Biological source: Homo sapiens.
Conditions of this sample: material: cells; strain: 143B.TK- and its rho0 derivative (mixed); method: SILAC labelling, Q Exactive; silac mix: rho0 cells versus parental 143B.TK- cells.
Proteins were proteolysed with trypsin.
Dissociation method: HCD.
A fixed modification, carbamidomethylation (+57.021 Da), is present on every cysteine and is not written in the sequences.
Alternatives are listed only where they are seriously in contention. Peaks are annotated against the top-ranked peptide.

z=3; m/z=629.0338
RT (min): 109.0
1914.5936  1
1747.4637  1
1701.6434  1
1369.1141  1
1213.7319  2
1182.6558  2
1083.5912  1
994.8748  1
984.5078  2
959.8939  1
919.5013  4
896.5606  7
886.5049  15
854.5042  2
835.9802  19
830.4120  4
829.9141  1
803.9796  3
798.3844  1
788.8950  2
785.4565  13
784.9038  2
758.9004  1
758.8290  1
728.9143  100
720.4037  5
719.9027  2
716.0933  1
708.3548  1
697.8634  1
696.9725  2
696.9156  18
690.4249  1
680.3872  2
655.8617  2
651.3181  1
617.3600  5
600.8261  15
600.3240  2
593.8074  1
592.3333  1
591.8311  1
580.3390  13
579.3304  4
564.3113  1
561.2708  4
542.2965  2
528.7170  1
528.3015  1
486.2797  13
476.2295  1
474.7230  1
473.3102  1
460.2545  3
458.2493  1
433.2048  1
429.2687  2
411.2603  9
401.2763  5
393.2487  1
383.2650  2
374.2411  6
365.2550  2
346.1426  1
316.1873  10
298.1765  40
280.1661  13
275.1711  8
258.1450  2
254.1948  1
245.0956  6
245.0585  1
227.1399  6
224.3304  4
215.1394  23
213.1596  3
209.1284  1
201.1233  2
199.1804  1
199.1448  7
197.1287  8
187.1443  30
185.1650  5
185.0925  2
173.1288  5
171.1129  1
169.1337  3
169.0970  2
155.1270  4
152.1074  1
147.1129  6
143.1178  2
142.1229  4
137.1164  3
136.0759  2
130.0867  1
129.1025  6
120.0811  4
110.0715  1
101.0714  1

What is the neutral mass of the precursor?
(m/z − 1.00728) × 3 = 1884.080 Da.

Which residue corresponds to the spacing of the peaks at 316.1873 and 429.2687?
It works out to 113.0814, which fits leucine or isoleucine (L/I) (residue mass 113.0841).

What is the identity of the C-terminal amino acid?
The residue is lysine (K).

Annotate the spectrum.
immonium Q at 101.0714 | y1-H2O at 129.1025 | y1-NH3 at 130.0867 | y1 at 147.1129 | int. VI-CO at 185.1650 | a2 at 187.1443 | b2-H2O at 197.1287 | int. VV at 199.1448 | int. VI at 213.1596 | b2 at 215.1394 | int. PM[+15.9949] at 245.0956 | y2-NH3 at 258.1450 | y2 at 275.1711 | b3-H2O at 298.1765 | b3 at 316.1873 | int. PM[+15.9949]T at 346.1426 | y3 at 374.2411 | a4 at 401.2763 | b4-H2O at 411.2603 | b4 at 429.2687 | y4 at 473.3102 | int. PM[+15.9949]TSK at 561.2708 | y12²⁺ at 680.3872 | y13-CH4SO²⁺ at 696.9156 | y13-H2O²⁺ at 719.9027 | y13-NH3²⁺ at 720.4037 | y13²⁺ at 728.9143 | y14²⁺ at 785.4565 | y15-CH4SO²⁺ at 803.9796 | y15²⁺ at 835.9802 | y16-CH4SO²⁺ at 854.5042 | y16²⁺ at 886.5049 | y8 at 896.5606

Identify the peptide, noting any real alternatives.
ITTIPM[+15.9949]TSKPNVIVVQK
Reliability: confident
Other candidates: none

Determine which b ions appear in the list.
b2, b3 and b4.